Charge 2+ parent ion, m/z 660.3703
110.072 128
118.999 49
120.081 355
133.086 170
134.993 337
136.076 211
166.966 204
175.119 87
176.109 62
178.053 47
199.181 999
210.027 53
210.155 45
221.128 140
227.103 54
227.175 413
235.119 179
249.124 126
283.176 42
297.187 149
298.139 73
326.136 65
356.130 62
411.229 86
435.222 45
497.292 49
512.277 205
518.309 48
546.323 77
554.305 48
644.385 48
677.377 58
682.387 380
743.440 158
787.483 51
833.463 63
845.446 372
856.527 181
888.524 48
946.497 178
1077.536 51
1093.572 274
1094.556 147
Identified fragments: 210.155: y2; 297.187: y3; 411.229: y4; 512.277: y5; 682.387: y7; 845.446: y8; 946.497: y9; 1093.572: y10; 227.175: b2; 677.377: b6-H2O; 199.181: a2; 221.128: internal-FT-CO; 249.124: internal-FT; 435.222: internal-TYGL; 120.081: Imm-F; 136.076: Imm-Y
Match: LIFTYGLTNSGK(+6) (0.99)
Modified residues: a heavy SILAC label on K12; Chemical formula: C55[13C]6H96N14O18; Calculated monoisotopic mass: 1318.7228 Da; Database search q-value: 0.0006; Observed mass: 1318.726 Da; Order taken from the database: G6-L7, G11-K12

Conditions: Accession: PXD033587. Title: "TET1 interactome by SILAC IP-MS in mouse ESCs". Sample: Mus musculus. Recorded for this sample: material: embryonic stem cells; silac mix: Tet1 FLAG IP (light) vs empty vector IP (heavy). The proteins underwent trypsin digestion. Fragment spectra were generated by HCD and measured on LTQ Orbitrap Velos.